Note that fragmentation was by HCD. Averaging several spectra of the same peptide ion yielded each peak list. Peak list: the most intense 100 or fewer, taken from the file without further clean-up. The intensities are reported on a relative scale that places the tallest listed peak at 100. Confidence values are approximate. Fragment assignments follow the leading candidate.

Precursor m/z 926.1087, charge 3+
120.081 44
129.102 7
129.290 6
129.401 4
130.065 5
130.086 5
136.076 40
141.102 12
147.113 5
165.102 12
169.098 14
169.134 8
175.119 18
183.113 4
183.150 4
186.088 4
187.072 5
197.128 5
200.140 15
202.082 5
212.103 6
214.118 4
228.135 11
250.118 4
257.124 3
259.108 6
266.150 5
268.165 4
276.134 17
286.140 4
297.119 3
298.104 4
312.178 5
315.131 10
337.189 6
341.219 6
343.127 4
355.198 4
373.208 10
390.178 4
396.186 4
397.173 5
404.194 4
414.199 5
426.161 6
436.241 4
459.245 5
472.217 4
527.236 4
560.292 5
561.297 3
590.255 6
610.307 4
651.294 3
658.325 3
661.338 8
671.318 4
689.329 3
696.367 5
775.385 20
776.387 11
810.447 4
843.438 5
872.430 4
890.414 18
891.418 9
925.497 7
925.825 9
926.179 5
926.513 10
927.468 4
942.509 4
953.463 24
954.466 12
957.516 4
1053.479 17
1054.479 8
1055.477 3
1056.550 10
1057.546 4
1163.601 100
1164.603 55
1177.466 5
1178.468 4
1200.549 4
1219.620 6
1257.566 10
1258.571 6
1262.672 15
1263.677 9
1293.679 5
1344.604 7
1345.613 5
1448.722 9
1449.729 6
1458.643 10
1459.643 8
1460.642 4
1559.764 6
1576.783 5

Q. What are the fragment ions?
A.
175.119,y1+
312.178,y2+
459.245,y3+
560.292,y4+
661.338,y5+
775.385,y6+
890.414,y7+
1053.479,y8+
527.236,y8++
1200.549,y9+
1257.566,y10+
1344.604,y11+
1458.643,y12+
169.098,b2+
268.165,b3+
355.198,b4+
696.367,b7+
843.438,b8+
942.509,b9+
1056.550,b10+
1219.620,b11+
1576.783,b15+
337.189,b4-H2O+
1559.764,b15-NH3+
141.102,a2+
169.134,int PV-CO
197.128,int PV
200.140,int VQ-CO
202.082,int NS
214.118,int VN
228.135,int VQ
259.108,int NSG
390.178,int QNF
426.161,int FYN(+0.98)
120.081,F immonium
136.076,Y immonium
561.297,y4+ isotope
776.387,y6+ isotope
891.418,y7+ isotope
1054.479,y8+ isotope
1055.477,y8+ 2nd isotope
1057.546,b10+ isotope
1258.571,y10+ isotope
1345.613,y11+ isotope
1459.643,y12+ isotope
1460.642,y12+ 2nd isotope

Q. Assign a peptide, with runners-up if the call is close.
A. APVSVQNFVNYVNSGFYN(+0.98)NTTFHR
Conf.: confident

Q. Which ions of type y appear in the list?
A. y1, y2, y3, y4, y5, y6, y7, y8, y9, y10, y11 and y12.

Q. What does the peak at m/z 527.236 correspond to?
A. m/z: 527.236 | Ion: y8++ | Description: the last 8 residues (YNNTTFHR), charge 2+

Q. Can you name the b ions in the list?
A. b2, b3, b4, b7, b8, b9, b10, b11 and b15.